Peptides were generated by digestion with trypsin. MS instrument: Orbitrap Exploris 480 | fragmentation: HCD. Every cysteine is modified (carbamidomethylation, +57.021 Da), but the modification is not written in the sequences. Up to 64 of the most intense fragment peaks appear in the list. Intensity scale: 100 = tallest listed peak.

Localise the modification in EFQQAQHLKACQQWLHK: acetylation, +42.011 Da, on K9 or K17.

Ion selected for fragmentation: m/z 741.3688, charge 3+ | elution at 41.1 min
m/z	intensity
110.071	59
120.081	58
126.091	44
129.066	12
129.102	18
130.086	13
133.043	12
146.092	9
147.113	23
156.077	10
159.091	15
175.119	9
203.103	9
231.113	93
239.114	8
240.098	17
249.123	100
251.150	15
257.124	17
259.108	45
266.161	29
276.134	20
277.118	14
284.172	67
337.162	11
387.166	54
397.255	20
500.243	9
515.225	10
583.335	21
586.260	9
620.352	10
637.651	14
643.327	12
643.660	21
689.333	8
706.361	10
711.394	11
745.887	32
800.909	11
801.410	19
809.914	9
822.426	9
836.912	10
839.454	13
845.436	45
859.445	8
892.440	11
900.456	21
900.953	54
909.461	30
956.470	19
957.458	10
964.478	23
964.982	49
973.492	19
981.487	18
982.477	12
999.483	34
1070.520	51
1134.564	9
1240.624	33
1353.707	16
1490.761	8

The modification is located at K9, i.e. EFQQAQHLK[+42.0106]ACQQWLHK. y2 at 284.172, y7 at 999.483 and y8 at 1070.520 can be explained by K9 but not by K17.

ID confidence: 90%
Assignments: 110.07 = imm. H; 120.08 = imm. F; 126.09 = imm. K(ac)-NH3; 129.10 = y1-H2O; 130.09 = y1-NH3; 133.04 = imm. C(cam); 147.11 = y1; 159.09 = imm. W; 249.12 = a2; 251.15 = int(HL); 257.12 = int(QQ); 259.11 = b2-H2O; 266.16 = y2-H2O; 276.13 = int(FQ); 277.12 = b2; 284.17 = y2; 337.16 = int(AQH); 387.17 = b3-H2O; 397.26 = y3; 500.24 = y7 2+; 515.23 = b4-H2O; 583.34 = y4; 586.26 = b5-H2O; 711.39 = y5; 745.89 = y11 2+; 801.41 = y12-NH3 2+; 809.91 = y12 2+; 822.43 = y6-NH3; 839.45 = y6; 845.44 = y13 2+; 900.95 = y14-NH3 2+; 909.46 = y14 2+; 964.98 = y15-NH3 2+; 973.49 = y15 2+; 982.48 = b8; 999.48 = y7; 1070.52 = y8; 1134.56 = b9-H2O; 1240.62 = y9; 1353.71 = y10; 1490.76 = y11